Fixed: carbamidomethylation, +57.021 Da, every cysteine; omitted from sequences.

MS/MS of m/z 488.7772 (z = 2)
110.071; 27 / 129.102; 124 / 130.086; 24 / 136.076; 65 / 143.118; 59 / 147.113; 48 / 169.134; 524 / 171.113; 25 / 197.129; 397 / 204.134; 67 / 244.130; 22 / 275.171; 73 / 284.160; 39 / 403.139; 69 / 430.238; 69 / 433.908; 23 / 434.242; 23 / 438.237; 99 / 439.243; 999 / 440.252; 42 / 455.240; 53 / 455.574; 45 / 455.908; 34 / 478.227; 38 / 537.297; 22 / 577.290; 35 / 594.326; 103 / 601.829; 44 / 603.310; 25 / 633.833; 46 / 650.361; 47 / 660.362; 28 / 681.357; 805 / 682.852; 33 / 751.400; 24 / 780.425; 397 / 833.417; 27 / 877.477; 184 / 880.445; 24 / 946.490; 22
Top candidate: VPVSGVYAGK
Est. probability: 99%
Calculated mass: 975.5389 Da; Mass error: +0.9 ppm; Share of listed intensity explained: 85%; Bonds covered: 9 of 9
Interpreted peaks:
439.243,y9^2+
681.357,y7
169.134,a2
780.425,y8
197.129,b2
877.477,y9
129.102,y1-H2O
594.326,y6
438.237,y4
275.171,y3
430.238,y9-H2O^2+
204.134,y2
136.076,Y immonium
147.113,y1
440.252,b5
284.160,int(PVS)
603.310,int(PVSGVY)
130.086,y1-NH3
244.130,int(VSG)
537.297,y5

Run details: Experimental condition: run type: standard; material: synthetic tryptic peptide pool. Recorded with HCD fragmentation (instrument: Orbitrap Fusion ETD). Sample: chemically synthesised peptides.